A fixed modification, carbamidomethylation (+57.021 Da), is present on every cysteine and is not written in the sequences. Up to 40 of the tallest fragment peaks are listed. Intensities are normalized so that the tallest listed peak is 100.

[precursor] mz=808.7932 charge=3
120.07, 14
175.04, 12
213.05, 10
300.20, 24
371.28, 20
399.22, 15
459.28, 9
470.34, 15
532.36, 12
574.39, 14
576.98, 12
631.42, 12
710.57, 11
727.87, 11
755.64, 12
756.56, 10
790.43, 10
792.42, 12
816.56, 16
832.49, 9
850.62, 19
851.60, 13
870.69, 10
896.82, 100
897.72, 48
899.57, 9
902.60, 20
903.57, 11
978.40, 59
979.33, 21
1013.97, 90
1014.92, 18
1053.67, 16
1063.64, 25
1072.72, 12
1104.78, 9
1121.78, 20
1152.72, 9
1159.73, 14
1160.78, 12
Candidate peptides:
* SPDVAYPVLRPLITFPLVSPSR - 0.90
Precursor mass error: +0.0 ppm | Backbone bonds with an ion: 7 of 21 | Species: Toxoplasma gondii | Observed mass: 2423.358 Da | Residues the ladder does not order: S1-D3, P7-T14, P16-S21
Assignments: 120.07 is F immonium, 175.04 is y1+, 300.20 is b3+, 371.28 is a4+, 399.22 is b4+, 470.34 is b5+, 755.64 is y7+, 896.82 is y16++, 902.60 is y8+, 903.57 is y8+ 13C, 978.40 is y17++, 1013.97 is y18++

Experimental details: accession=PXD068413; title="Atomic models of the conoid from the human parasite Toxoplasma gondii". Organism(s): Toxoplasma gondii. The digest was prepared with trypsin. MS/MS acquired on Orbitrap Eclipse. Fragment m/z values are accurate only to about 0.5.